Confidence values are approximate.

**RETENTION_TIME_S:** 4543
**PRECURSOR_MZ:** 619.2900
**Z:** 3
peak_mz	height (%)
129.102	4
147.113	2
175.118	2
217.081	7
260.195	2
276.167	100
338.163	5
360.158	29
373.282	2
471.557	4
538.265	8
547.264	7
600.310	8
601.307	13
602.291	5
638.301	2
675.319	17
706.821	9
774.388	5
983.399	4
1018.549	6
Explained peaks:
y1+ +R 175.118
y2+ +T 276.167
y4+ +FD 538.265
y5+ +H 675.319
y5++ 338.163
y6+ +V 774.388
y12++ 706.821
y15+++ +AGV 547.264
b2+ +TD 217.081
b10+ 983.399
Top candidate: TDAGVHGC(+57.02)GQVVHFDTR
Conf.: 99%
PTMs: carbamidomethylation on C8
Chemical formula: C77H118N26O26S
Explained intensity: 68%
Source protein: tRNA pseudouridine synthase A (truA, A0A140FW51)
Species: Pseudomonas putida

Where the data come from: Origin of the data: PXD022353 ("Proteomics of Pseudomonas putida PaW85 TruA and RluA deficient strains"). The sample is from Pseudomonas putida KT2440. Recorded for this sample: strain: PaW85 (KT2440 isogenic); material: whole cells; genotype: wild type; medium: M9 glucose + casamino acids; time: mid-log phase. Proteolytic enzyme: trypsin. Instrument used: LTQ Orbitrap XL.